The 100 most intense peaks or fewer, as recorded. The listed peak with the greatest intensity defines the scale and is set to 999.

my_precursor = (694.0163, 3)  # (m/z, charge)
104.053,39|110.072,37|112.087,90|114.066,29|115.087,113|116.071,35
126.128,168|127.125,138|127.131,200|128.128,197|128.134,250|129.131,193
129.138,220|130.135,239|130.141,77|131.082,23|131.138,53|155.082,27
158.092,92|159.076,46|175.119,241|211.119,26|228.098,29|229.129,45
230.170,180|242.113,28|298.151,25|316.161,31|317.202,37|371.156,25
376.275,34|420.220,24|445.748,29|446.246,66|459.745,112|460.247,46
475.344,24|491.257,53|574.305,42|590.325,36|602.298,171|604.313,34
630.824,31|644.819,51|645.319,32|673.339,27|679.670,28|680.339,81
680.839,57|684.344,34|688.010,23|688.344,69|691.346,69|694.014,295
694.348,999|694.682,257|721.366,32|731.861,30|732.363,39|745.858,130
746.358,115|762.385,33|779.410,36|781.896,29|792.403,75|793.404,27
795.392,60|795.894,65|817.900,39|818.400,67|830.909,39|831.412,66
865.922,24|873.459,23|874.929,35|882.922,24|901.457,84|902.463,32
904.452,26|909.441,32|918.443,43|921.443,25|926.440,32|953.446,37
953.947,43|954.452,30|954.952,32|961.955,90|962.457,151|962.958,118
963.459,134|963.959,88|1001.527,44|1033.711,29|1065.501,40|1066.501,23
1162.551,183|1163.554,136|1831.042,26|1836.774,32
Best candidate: [TMT6plex]-SEGTSARPGSEAMVASSAR - very strong, 99%
Elemental formula: C80[13C]4H143N26[15N]O32S | Calculated mass: 2079.0218 Da | Intensity explained: 61% | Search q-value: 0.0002 | From protein: AHNAK nucleoprotein 2 (Ahnak2, A0A7N9VR94) | Position in protein: 3460-3478 | Residues whose order the peaks leave open: G3-T4, G9-S10, S16-A18
Peak identities:
104.053 → imm M
112.087 → imm R-NH3
126.128 → reporter ion
127.125 → reporter ion
127.131 → reporter ion
128.128 → reporter ion
128.134 → reporter ion
129.131 → reporter ion
129.138 → reporter ion
130.135 → reporter ion
130.141 → reporter ion
131.082 → internal-GT-CO
131.138 → reporter ion
155.082 → internal-PG
158.092 → y_1-NH3
159.076 → internal-GT
175.119 → y_1
229.129 → y_2-NH3
230.170 → whole tag
242.113 → internal-PGS
316.161 → y_3-NH3
317.202 → b_1
371.156 → internal-PGSE
420.220 → y_4
446.246 → b_2
459.745 → b_7(2+)
460.247 → b_7(2+) iso1
491.257 → y_5
590.325 → y_6
604.313 → b_4
644.819 → b_11(2+)
645.319 → b_11(2+) iso1
673.339 → b_5-H2O
680.339 → b_12(2+)
680.839 → b_12(2+) iso1
688.010 → prec-H2O(3+)
688.344 → prec-NH3(3+)
691.346 → b_5
694.014 → prec(3+)
721.366 → y_7
745.858 → b_13(2+)
746.358 → b_13(2+) iso1
762.385 → b_6
792.403 → y_8
793.404 → y_8 iso1
795.392 → b_14(2+)
795.894 → b_14(2+) iso1
817.900 → y_17(2+)
818.400 → y_17(2+) iso1
830.909 → b_15(2+)
831.412 → b_15(2+) iso1
865.922 → b_16-NH3(2+)
901.457 → b_7-NH3
902.463 → b_7-NH3 iso1
921.443 → y_9
1065.501 → y_11
1066.501 → y_11 iso1
1162.551 → y_12
1163.554 → y_12 iso1

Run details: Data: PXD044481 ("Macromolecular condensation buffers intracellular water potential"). The sample under study is from Mus musculus. Primary mouse lung fibroblasts were adapted for two weeks to different temperatures and medium osmolarities to study proteome and phosphoproteome adaptation to changes in water potential. Ten samples (five conditions in duplicate) were TMT-labelled, pooled and fractionated. Recorded for this sample: material: primary lung fibroblasts; tmt channels: control, hypoosmotic, hyperosmotic, low temperature, high temperature (duplicates) mixed in one run. The digesting enzyme was trypsin. Spectra were acquired by HCD fragmentation; the instrument was Q Exactive.